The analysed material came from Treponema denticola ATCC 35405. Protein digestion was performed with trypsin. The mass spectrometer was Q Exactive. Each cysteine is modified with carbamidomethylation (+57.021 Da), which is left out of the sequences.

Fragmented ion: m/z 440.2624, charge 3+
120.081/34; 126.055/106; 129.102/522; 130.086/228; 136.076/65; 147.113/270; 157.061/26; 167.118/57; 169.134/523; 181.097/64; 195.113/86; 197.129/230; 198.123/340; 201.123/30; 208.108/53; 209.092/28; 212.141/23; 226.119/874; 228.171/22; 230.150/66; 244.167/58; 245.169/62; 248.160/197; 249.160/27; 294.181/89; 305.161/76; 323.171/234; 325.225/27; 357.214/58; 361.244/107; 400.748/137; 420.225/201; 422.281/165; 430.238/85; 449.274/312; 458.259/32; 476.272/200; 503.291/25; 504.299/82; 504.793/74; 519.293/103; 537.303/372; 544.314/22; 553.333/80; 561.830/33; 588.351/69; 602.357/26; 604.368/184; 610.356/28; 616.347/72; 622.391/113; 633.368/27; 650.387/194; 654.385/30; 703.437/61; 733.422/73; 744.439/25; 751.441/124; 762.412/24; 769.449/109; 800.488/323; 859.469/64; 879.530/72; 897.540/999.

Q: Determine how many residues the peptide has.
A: Its length is 12 residues.

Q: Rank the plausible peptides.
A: VPPQPPVKDITK
Conf.: secure, 99%

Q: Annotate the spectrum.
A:
- 129.10: y1-18
- 130.09: y1-17
- 147.11: y1
- 167.12: internal-PP-28
- 169.13: a2
- 195.11: internal-PP
- 197.13: b2
- 198.12: internal-PQ-28
- 226.12: internal-PQ
- 228.17: internal-VK
- 230.15: y2-18
- 248.16: y2
- 294.18: b3
- 323.17: internal-PPQ
- 325.23: internal-PVK
- 357.21: internal-KDI
- 361.24: y3
- 400.75: y7^2
- 420.23: internal-PPQP
- 449.27: y8^2
- 458.26: y4-18
- 476.27: y4
- 504.30: y9-18^2
- 504.79: y9-17^2
- 519.29: b5
- 537.30: internal-PPVKD
- 553.33: internal-PVKDI
- 561.83: y10^2
- 588.35: a6
- 604.37: y5
- 610.36: y11^2
- 616.35: b6
- 650.39: internal-PPVKDI
- 654.39: internal-PVKDIT
- 703.44: y6
- 800.49: y7
- 879.53: y8-18
- 897.54: y8

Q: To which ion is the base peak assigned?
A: Identity of m/z 897.540: y8 - the last 8 residues (PPVKDITK), charge 1+.

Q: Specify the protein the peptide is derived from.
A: Glycine reductase complex selenoprotein GrdB2 (grdB-2, Q73KU8), residues 214 to 225.

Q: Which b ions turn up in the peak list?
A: b2, b3, b5 and b6.

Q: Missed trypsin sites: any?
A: The count is 1, after K8.